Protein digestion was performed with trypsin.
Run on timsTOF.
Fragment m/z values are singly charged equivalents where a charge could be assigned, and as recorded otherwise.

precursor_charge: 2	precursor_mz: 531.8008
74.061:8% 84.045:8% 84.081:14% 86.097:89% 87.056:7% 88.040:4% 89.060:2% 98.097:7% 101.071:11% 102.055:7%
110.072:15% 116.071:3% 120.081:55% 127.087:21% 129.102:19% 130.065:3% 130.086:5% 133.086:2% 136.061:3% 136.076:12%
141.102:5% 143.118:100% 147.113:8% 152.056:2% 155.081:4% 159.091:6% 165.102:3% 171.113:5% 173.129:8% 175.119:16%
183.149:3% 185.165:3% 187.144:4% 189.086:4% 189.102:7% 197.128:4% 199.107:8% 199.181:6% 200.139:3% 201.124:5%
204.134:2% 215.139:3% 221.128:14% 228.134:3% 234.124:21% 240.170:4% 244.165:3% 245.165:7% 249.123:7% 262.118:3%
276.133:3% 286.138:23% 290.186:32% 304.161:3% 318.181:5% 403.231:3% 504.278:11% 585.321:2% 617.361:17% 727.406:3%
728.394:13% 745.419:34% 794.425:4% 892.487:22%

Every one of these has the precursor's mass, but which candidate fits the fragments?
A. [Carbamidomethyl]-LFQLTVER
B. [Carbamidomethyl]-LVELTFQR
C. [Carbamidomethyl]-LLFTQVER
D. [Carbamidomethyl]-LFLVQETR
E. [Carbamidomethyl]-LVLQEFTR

A - [Carbamidomethyl]-LFQLTVER. Matched b and y ions stand at 9 for A, 3 for B, 5 for C, 5 for D and 3 for E.

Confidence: 0.85
Matched peaks:
175.119 y1 +R
304.161 y2 +E
403.231 y3 +V
504.278 y4 +T
617.361 y5 +L
745.419 y6 +Q
892.487 y7 +F
171.113 b1 +[Carbamidomethyl]-L
318.181 b2 +F
727.406 y6-18
728.394 y6-17
143.118 a1
290.186 a2
173.129 internal TV-28
187.144 internal LT-28
197.128 internal LT-18
201.124 internal TV
215.139 internal LT
276.133 internal FQ
74.061 Imm-T
84.045 Imm-E-18
86.097 Imm-L/I
101.071 Imm-Q
102.055 Imm-E
120.081 Imm-F